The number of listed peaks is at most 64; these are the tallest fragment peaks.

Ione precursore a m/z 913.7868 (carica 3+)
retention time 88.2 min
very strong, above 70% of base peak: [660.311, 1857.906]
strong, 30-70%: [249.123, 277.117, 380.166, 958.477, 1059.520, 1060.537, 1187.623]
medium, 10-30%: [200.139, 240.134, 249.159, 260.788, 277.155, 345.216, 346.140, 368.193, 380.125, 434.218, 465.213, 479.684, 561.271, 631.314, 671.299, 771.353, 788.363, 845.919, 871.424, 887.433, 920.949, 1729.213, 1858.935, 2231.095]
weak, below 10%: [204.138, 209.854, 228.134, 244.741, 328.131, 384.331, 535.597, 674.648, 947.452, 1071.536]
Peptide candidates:
1. FECLYLLPAAQTSDKTAVQPEQMR - strong, 90%
Modifications: none
Elemental formula: C120H191N31O38S2
Monoisotopic mass: 2738.3408 Da
Error: -0.8 ppm
Share of listed intensity explained: 69%
Cleavages seen: 10 of 23
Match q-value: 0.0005
Protein's organism: Priestia megaterium
Neutral mass: 2738.339 Da
Order not shown by the fragments: F1-E2, L4-L7, P8-D14, P20-E21, Q22-R24
Fragment matches:
y3: 434.218
y5: 660.311
y6: 788.363
y7: 887.433
y8: 958.477
y9: 1059.520
y10: 1187.623
y17: 1857.906
b2: 277.117
b3: 380.125
y6-NH3: 771.353
y17-NH3^2: 920.949
a2: 249.123
int VQ-CO: 200.139
int VQ: 228.134
int PAA: 240.134
int LY-CO: 249.159
int LY: 277.155
int ECL-H2O: 328.131
int ECL: 346.140
int PAAQ: 368.193

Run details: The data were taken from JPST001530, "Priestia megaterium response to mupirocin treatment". Sample source (organism): Priestia megaterium NBRC 15308 = ATCC 14581. The sample: strain: NBRC 15308 (ATCC 14581). Enzyme used for proteolysis: trypsin. Spectrometer: Q Exactive.